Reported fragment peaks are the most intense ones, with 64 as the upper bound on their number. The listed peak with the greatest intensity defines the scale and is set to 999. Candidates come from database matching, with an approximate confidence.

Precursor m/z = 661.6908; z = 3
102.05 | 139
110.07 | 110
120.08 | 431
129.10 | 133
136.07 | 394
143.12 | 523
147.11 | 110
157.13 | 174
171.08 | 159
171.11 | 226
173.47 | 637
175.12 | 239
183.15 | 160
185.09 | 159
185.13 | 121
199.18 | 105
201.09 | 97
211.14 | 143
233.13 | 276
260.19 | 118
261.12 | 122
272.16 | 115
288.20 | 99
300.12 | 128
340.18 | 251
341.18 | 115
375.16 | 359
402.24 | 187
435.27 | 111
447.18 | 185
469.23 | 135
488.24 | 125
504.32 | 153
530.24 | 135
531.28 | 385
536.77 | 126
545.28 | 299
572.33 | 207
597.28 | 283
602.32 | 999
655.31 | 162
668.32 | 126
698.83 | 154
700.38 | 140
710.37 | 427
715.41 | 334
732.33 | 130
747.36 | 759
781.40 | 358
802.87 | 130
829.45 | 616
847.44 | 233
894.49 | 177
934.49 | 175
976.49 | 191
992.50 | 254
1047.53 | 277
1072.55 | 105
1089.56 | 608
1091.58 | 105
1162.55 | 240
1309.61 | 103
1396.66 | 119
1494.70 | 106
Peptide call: IAPLEEGALPYNLAEVQR
Match probability: 0.99
Mods: none | Calculated mass: 1982.0473 Da | Matched intensity: 47% | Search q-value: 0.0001 | Order not fixed by the main ion series: I1-A2, P3-G7, V16-Q17
Peak assignments: 602.32 y5, 829.45 y7, 1089.56 y9, 710.37 b7, 136.07 imm(Y), 531.28 y4, 375.16 int(PYN), 781.40 b8, 715.41 y6, 545.28 y9(2+), 597.28 int(PLEEGA), 992.50 y8, 340.18 int(PLE), 175.12 y1, 402.24 y3, 894.49 b9, 157.13 a2, 102.05 imm(E), 469.23 int(PLEE), 536.77 y9-NH3(2+), 488.24 y8-NH3(2+), 185.13 b2
Further peaks fit a co-eluting peptide: GLTSEPSFDAEFQHFLR [z=3] - 171.11 b2, 272.16 b3, 288.20 y2, 435.27 y3, 572.33 y4, 976.49 y7, 1047.53 y8, 1162.55 y9, 1396.66 y11

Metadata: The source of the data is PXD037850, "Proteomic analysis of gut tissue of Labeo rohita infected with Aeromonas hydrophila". The specimen is from Labeo rohita. Sample details: material: intestine tissue; treatment: vehicle (PBS injection); time: 48 hours post infection. Digestion protease: trypsin. For these measurements the instrument was Orbitrap Fusion and fragmentation was done by HCD.